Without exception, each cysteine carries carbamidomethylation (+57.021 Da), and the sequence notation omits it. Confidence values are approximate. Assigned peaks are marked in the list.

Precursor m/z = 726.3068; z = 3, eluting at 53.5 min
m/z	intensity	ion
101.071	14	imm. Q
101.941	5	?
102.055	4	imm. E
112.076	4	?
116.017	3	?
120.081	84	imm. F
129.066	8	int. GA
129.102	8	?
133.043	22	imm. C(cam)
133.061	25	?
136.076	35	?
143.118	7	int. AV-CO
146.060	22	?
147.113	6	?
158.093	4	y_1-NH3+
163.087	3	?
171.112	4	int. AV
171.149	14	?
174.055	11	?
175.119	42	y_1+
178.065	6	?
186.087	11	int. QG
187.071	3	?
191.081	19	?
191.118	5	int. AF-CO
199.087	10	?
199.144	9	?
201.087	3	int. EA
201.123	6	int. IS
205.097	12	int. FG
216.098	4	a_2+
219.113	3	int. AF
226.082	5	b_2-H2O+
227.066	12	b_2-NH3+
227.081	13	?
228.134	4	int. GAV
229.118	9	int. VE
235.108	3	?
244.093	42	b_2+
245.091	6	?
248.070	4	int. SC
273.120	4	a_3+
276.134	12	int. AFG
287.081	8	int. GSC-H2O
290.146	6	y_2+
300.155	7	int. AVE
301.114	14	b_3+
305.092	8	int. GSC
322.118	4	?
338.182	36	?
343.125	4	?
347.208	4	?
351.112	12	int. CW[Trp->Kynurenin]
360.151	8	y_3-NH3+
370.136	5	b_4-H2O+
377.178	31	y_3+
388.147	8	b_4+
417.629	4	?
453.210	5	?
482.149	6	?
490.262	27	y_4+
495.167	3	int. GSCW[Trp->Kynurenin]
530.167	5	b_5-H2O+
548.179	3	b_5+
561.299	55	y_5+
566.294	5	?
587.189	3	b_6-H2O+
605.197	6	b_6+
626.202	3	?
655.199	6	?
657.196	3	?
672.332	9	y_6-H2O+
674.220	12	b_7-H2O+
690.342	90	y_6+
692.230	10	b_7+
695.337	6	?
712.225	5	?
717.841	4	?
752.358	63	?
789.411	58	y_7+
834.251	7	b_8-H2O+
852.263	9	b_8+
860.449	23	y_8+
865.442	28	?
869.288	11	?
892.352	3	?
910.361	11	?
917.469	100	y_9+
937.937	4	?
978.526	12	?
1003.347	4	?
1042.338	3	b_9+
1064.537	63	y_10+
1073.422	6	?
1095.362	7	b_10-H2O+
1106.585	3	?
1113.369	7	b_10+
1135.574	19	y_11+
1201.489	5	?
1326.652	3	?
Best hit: DQGSCGSCW[Trp->Kynurenin]AFGAVEAISDR, probability 90%
Explained intensity: 68%
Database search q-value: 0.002
Species: Mus musculus
Observed mass: 2175.899 Da
Residues the ladder does not order: D1-Q2

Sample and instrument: Sample organism: Mus musculus. Aged female mice were fed a high-fat diet with angiotensin II infusion to model HFpEF, then treated with semaglutide, vehicle or pair feeding, and compared with chow controls. Left ventricle and plasma proteomes were measured. Sample details: material: blood plasma. The digest was prepared with trypsin. Fragmentation: HCD.